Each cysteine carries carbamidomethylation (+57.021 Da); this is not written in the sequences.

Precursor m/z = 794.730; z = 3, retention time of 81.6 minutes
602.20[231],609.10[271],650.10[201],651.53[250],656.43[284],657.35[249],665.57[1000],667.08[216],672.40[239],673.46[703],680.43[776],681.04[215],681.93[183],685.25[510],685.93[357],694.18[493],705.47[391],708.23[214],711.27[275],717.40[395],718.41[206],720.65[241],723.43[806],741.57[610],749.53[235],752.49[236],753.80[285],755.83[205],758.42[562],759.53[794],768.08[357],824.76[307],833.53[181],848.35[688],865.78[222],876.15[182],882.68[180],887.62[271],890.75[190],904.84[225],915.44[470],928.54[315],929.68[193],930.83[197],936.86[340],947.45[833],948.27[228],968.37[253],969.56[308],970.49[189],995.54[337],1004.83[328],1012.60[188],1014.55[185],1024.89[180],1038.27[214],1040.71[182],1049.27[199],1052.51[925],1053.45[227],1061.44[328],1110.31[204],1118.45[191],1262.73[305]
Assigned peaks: 602.20 -> y5, 717.40 -> y6 +D, 848.35 -> y7 +M, 995.54 -> y8 +F, 1052.51 -> y9 +G, 1049.27 -> y18²⁺, 768.08 -> b14²⁺, 833.53 -> b15²⁺ +M, 947.45 -> b17²⁺ +DI, 1004.83 -> b18²⁺ +D, 1061.44 -> b19²⁺ +L, 1118.45 -> b20²⁺ +N, 1014.55 -> b9-H2O, 718.41 -> y6 13C, 1053.45 -> y9 13C
Sequences that fit:
1. N(deam)GIGYHYILANLGFMDIDLNK - 85%
2. NGIGYHYILAN(deam)LGFMDIDLNK - 10%
Mods: deamidation on N1 | Cleavages seen: 10 of 20 | Stretches of unproven order: N1-I3, G4-L12

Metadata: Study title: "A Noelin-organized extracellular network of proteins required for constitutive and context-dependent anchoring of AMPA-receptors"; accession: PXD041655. Species in the dataset: Mus musculus and Rattus norvegicus. The digesting enzyme was trypsin. Fragmentation: CID. MS2 resolution: low (0.5 m/z tolerance).